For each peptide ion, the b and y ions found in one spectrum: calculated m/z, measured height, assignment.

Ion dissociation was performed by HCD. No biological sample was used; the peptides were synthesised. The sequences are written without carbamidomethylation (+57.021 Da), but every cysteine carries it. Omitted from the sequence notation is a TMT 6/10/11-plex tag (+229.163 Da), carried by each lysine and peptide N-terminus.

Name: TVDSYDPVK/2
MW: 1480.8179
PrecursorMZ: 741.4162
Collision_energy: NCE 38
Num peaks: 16
331.218 18 b1
376.276 37 y1
430.286 8 b2
475.344 4 y2
545.313 33 b3
572.397 100 y3
632.345 8 b4
687.424 5 y4
795.409 5 b5
850.487 2 y5
910.436 49 b6
937.519 7 y6
1007.488 2 b7
1052.546 2 y7
1106.557 2 b8
1151.615 2 y8

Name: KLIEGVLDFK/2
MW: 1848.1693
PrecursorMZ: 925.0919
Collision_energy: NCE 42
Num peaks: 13
376.276 47 y1
523.344 100 y2
587.428 89 b1
638.371 15 y3
700.512 44 b2
751.455 14 y4
813.596 20 b3
907.545 13 y6
942.639 34 b4
999.660 26 b5
1036.588 10 y7
1098.729 24 b6
1326.840 27 b8

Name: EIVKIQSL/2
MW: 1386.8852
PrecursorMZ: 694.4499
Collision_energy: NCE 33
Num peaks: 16
132.102 1 y1
219.134 2 y2
347.193 3 y3
359.213 33 b1
460.277 1 y4
464.815 35 b4²⁺
472.297 22 b2
521.357 49 b5²⁺
571.365 24 b3
585.387 100 b6²⁺
628.903 53 b7²⁺
817.534 14 y5
916.603 12 y6
928.623 4 b4
1029.687 13 y7
1041.707 3 b5

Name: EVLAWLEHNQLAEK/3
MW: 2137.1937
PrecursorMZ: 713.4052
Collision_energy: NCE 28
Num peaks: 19
359.213 9 b1
376.276 36 y1
458.281 8 b2
505.318 39 y2
534.804 23 y7²⁺
571.365 7 b3
576.355 100 y3
599.325 8 y8²⁺
604.337 35 b8²⁺
642.402 25 b4
661.359 25 b9²⁺
689.440 52 y4
725.388 32 b10²⁺
781.930 16 b11²⁺
817.498 30 y5
828.482 28 b5
931.541 20 y6
941.566 18 b6
1070.608 44 b7